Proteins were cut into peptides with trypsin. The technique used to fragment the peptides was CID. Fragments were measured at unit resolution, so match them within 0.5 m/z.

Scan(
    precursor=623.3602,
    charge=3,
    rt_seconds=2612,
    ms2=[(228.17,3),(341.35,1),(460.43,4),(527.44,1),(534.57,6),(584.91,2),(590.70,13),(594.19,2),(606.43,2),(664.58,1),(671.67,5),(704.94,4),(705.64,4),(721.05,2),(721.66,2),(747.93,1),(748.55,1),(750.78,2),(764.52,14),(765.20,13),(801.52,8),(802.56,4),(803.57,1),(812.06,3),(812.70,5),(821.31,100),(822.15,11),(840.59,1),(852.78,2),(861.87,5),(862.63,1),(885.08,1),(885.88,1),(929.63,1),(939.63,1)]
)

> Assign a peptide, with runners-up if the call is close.
VKLSVHQFKPEDITVK, almost certain

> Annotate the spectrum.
{"y4": 460.43, "y7": 801.52, "y8": 929.63, "y11^2+": 671.67, "y14^2+": 821.31, "y15^3+": 590.70, "b8": 939.63, "b9^2+": 534.57, "b12^2+": 704.94, "b15^2+": 861.87, "y13^2+ or a7": 764.52, "y7 13C": 802.56}